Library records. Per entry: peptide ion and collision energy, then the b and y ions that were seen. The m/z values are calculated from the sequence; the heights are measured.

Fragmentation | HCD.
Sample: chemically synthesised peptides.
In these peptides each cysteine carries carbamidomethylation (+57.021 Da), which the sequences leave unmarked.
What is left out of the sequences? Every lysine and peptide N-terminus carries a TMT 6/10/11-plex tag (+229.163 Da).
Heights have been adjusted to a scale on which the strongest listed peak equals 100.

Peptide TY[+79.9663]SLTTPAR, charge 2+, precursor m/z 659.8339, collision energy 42
175.119	100	y1
246.156	5	y2
331.218	22	b1
343.209	60	y3
444.257	20	y4
545.304	13	y5
574.248	10	b2
658.388	6	y6
661.280	30	b3
745.420	8	y7
774.364	22	b4
875.411	6	b5
976.459	3	b6
988.450	4	y8
1144.549	7	b8

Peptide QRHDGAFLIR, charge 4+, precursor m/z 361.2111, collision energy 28
120.081	59	Imm-F
175.119	23	y1
201.147	3	y3^2+
217.801	1	b3^3+
256.143	12	b4^3+
257.669	1	b2^2+
274.681	3	y4^2+
275.151	22	b5^3+
288.203	65	y2
298.830	1	b6^3+
326.198	4	b3^2+
362.205	1	y9^3+
383.712	24	b4^2+
401.287	56	y3
412.222	55	b5^2+
447.741	100	b6^2+
514.330	2	b2
521.275	37	b7^2+
548.355	11	y4
577.817	1	b8^2+

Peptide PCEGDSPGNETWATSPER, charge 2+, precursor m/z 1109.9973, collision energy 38
175.119	34	y1
327.223	2	b1
401.214	18	y3
487.254	18	b2
488.246	15	y4
589.294	12	y5
616.296	24	b3
660.331	12	y6
673.318	8	b4
788.345	100	b5
846.410	10	y7
875.377	29	b6
947.458	18	y8
1029.451	4	b8
1076.501	4	y9
1143.494	6	b9
1190.544	2	y10
1247.565	6	y11
1272.536	7	b10
1344.618	16	y12
1373.584	8	b11
1431.650	37	y13
1546.677	2	y14
1559.663	3	b12
1603.698	6	y15
1630.701	1	b13
1731.748	1	b14
1732.741	1	y16

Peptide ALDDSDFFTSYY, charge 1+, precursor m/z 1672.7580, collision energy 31
301.207	15	b1
414.291	12	b2
529.318	35	b3
644.345	53	b4
731.377	9	b5
846.404	100	b6
993.473	46	b7
1140.541	37	b8
1241.589	17	b9
1328.621	11	b10
1491.684	5	b11

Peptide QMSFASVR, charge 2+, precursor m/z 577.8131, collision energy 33
175.119	100	y1
274.187	3	y2
358.229	20	b1
361.219	2	y3
432.257	5	y4
489.269	6	b2
576.301	13	b3
579.325	3	y5
666.357	9	y6
723.370	19	b4
794.407	18	b5
797.397	19	y7
881.439	26	b6
980.507	12	b7

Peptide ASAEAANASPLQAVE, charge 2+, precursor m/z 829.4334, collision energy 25
148.060	6	y1
247.129	8	y2
318.166	4	y3
446.225	8	y4
588.319	6	b4
656.361	33	y6
659.356	8	b5
730.393	16	b6
743.393	8	y7
844.436	12	b7
915.473	33	b8
1002.505	100	b9
1212.642	10	b11
1340.701	4	b12

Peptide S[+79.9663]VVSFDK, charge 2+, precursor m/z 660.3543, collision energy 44
376.276	100	y1
397.169	20	b1
491.303	21	y2
496.237	2	b2
595.305	3	b3
638.371	15	y3
725.403	35	y4
824.472	13	y5
923.540	5	y6

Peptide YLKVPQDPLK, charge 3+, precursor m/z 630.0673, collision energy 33
293.710	1	y3^2+
376.276	9	y1
393.234	4	b1
432.291	12	b3^2+
463.779	6	y6^2+
481.826	35	b4^2+
489.360	2	y2
506.318	2	b2
586.413	64	y3
594.381	7	b6^2+
651.895	100	b7^2+
691.942	2	y8^2+
701.440	5	y4
748.484	4	y9^2+
756.963	2	b9^2+
829.498	2	y5
863.576	2	b3
926.551	12	y6
962.644	3	b4

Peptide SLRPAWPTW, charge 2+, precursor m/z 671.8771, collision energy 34
205.097	22	y1
306.145	37	y2
317.202	15	b1
377.742	17	b5^2+
403.198	100	y3
430.286	8	b2
470.782	58	b6^2+
519.308	54	b7^2+
569.832	80	b8^2+
586.387	21	b3
589.277	11	y4
754.477	11	b5
757.367	11	y6
940.557	57	b6
1026.552	11	y8
1138.657	16	b8

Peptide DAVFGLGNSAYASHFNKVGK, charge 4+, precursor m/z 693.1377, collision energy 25
376.276	20	y1
536.980	20	y10^3+
575.871	40	y6^2+
644.401	40	y7^2+
646.691	20	y14^3+
662.371	20	b4
684.386	40	y15^3+
687.917	40	y8^2+
719.393	40	b5
723.435	60	y9^2+
804.967	100	y10^2+
832.477	40	b6
840.485	40	y11^2+
884.001	20	y12^2+
889.498	20	b7

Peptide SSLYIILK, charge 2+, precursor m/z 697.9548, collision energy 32
317.202	32	b1
376.276	100	y1
404.234	32	b2
489.360	74	y2
517.318	55	b3
602.444	58	y3
680.382	78	b4
715.528	48	y4
793.466	71	b5
878.591	48	y5
906.550	49	b6
991.675	17	y6
1019.634	28	b7
1078.707	17	y7

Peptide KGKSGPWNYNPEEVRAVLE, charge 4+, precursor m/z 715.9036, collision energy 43
148.060	13	y1
261.145	9	y2
294.218	4	b1^2+
363.585	5	b4^3+
382.592	24	b5^3+
414.943	7	b6^3+
476.969	25	b7^3+
501.357	4	b3^2+
514.984	100	b8^3+
521.282	3	y9^2+
544.873	7	b4^2+
569.338	9	b9^3+
573.384	24	b5^2+
587.428	12	b1
607.352	7	b10^3+
686.420	36	y6
714.950	13	b7^2+
771.972	58	b8^2+
810.788	3	b15^3+
815.462	27	y7
853.503	4	b9^2+
867.490	4	b17^3+
910.525	6	b10^2+
944.505	15	y8
1023.572	3	b12^2+
1041.557	63	y9
1155.600	9	y10
1318.664	3	y11

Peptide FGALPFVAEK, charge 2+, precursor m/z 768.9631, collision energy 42
376.276	29	y1
377.239	15	b1
434.260	34	b2
505.297	100	b3
576.355	25	y3
618.381	41	b4
675.424	12	y4
715.434	2	b5
822.492	5	y5
862.502	11	b6
919.545	32	y6
961.571	4	b7
1032.629	5	y7
1160.688	2	y9
1161.651	2	b9

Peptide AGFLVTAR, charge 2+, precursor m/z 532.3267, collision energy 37
175.119	79	y1
246.156	8	y2
301.207	16	b1
347.204	7	y3
358.229	10	b2
446.272	5	y4
505.297	53	b3
559.356	8	y5
618.381	100	b4
706.425	6	y6
717.450	56	b5
763.446	31	y7
818.497	26	b6